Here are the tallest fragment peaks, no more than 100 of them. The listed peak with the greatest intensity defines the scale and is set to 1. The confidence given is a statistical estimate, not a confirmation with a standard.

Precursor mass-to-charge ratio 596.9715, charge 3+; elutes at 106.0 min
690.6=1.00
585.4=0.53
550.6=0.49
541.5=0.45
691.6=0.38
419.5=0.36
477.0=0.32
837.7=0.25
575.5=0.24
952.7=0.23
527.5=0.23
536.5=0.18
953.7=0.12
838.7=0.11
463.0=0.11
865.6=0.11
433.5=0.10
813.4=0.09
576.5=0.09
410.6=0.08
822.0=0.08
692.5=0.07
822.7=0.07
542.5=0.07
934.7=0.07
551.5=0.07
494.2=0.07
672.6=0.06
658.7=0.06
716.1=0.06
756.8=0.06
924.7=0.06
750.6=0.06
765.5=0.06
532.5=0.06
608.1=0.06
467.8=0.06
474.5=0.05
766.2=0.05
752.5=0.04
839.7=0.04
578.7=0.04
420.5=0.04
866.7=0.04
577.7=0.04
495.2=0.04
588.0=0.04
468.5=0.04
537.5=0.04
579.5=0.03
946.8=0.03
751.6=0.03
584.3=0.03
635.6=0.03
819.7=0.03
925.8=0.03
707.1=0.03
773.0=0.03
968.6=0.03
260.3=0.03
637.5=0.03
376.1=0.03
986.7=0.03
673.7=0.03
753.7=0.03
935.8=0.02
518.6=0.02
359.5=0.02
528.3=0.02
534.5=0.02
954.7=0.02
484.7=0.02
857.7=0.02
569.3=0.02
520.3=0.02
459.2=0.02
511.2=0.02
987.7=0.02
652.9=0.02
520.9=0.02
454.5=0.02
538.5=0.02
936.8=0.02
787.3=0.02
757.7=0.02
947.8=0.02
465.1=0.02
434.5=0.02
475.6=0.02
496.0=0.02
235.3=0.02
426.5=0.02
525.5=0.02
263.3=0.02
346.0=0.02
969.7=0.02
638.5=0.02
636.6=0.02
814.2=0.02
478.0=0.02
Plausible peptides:
  ERKEM(ox)FSYLSNQIK (prob. 75%)
Fragment assignments:
y2	260.3
b6^2+	419.5
y7^2+	433.5
b7^2+	463.0
y8^2+	477.0
y9-H2O^2+	541.5
y9^2+	550.6
b5	690.6
b5 isotope	691.6
b13-H2O^2+	813.4
b6	837.7
b6 isotope	838.7
y7	865.6
y7 isotope	866.7
b7	924.7
b7 isotope	925.8
y8	952.7
y8 isotope	953.7

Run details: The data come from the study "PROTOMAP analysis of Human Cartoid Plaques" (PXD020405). Species sampled: Homo sapiens. Recorded for this sample: material: carotid atherosclerotic plaque tissue; clinical group: carotid atherosclerosis; method: SDS-PAGE in-gel tryptic digest, label-free LC-MS/MS; fraction: gel band 2. Digestion of the proteins employed trypsin. Fragmentation was done with CID. Fragment m/z values are accurate only to about 0.5.